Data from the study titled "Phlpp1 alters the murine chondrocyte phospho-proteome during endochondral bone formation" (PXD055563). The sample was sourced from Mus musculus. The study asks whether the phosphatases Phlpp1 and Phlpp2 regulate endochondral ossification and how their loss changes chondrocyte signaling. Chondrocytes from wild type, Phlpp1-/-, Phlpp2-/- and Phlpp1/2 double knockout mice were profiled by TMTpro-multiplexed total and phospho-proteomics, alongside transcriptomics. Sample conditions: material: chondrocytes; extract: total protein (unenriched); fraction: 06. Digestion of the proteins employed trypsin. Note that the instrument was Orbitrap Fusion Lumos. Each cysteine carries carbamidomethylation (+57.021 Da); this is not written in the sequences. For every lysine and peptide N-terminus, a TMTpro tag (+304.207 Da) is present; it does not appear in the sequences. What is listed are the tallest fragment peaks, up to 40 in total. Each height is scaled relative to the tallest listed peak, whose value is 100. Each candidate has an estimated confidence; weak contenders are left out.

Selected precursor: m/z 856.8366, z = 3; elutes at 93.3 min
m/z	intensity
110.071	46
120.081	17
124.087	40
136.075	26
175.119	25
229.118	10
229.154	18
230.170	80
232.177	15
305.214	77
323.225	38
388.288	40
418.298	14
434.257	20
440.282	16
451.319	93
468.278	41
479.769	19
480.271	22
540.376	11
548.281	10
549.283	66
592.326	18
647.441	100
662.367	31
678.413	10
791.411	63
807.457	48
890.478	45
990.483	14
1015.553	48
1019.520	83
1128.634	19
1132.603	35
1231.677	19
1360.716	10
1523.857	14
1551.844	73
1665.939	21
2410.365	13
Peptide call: EDLEVELVEEKPVK (prob. 99%)
Precursor error: -0.0 ppm
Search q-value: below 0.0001
Species: Mus musculus
Precursor neutral mass: 2567.488 Da
Labelled peaks:
647.441 → y3
451.319 → y1
1019.520 → b6
305.214 → intact tag
549.283 → b2
791.411 → b4
890.478 → b5
1132.603 → b7
662.367 → b3
434.257 → b1
1231.677 → b8
540.376 → y4++
1360.716 → b9
229.118 → internal DL